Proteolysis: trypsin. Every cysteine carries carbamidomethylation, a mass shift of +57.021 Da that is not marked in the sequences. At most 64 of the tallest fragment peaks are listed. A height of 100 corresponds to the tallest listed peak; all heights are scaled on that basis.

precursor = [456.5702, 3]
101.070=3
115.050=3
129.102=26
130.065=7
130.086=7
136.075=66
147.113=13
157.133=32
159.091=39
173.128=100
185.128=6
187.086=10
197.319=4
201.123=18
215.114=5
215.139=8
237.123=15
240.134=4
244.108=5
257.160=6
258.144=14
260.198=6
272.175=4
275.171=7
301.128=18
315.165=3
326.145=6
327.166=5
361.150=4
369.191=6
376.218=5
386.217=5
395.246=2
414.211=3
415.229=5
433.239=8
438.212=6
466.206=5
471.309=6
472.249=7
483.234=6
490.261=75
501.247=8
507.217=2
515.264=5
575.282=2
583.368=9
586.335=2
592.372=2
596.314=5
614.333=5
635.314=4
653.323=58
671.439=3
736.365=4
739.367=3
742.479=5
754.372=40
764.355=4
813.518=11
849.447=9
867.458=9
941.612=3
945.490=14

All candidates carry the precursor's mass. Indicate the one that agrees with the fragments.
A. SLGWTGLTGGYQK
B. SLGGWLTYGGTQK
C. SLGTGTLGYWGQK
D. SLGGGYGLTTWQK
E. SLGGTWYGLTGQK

Choice B, SLGGWLTYGGTQK. b and y ions with a match: 6 for A, 14 for B, 4 for C, 5 for D and 6 for E.

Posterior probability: 0.99
Annotated peaks: 101.07: immonium Q, 115.05: internal-GG, 129.10: y1-H2O, 130.09: y1-NH3, 136.08: immonium Y, 147.11: y1, 159.09: immonium W, 173.13: a2, 201.12: b2, 215.14: internal-LT, 237.12: y5-NH3++, 240.13: b3-H2O, 244.11: internal-GW, 257.16: y2-H2O, 258.14: b3, 275.17: y2, 301.13: internal-GGW, 315.17: b4, 327.17: y6++, 376.22: y3, 414.21: internal-LGGW, 415.23: y4-H2O, 433.24: y4, 472.25: y5-H2O, 483.23: b5-H2O, 490.26: y5, 501.25: b5, 575.28: y11-H2O++, 586.34: a6, 596.31: b6-H2O, 614.33: b6, 635.31: y6-H2O, 653.32: y6, 736.37: y7-H2O, 754.37: y7, 849.45: y8-H2O, 867.46: y8